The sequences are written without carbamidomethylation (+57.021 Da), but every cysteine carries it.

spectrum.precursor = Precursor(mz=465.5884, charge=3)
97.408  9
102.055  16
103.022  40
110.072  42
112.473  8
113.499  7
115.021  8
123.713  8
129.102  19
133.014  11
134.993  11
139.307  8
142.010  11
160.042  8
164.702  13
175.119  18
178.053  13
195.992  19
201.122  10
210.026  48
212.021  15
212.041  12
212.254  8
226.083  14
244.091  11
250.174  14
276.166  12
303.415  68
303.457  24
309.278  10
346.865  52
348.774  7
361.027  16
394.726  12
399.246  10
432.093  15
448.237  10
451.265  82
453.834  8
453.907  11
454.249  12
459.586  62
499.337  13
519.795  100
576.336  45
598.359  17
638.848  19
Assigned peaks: a1 (102.055), immonium H (110.072), y1 (175.119), b2-H2O (226.083), b2 (244.091), y2 (276.166), y8^3 (346.865), y6^2 (394.726), y7^2 (451.265), precursor-H2O^3 (459.586), y8^2 (519.795), y9^2 (576.336)
Peptide matches:
1. ENLHLRDQITR: 0.99
Modified residues: none; Theoretical neutral mass: 1393.7426 Da; Explained intensity: 46%; Source protein: Uncharacterized protein, isoform A (Dvir\GJ16028, B4MB21); Observed mass: 1393.743 Da

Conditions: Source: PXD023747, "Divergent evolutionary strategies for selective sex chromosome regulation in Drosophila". Derived from Drosophila virilis. Sample details: treatment: FLAG pull-down of MSL2vir-FLAG; extract: anti-FLAG affinity purification, on-bead tryptic digest. Protein digestion was performed with trypsin. The instrument in this experiment was Q Exactive HF; ions were fragmented by HCD.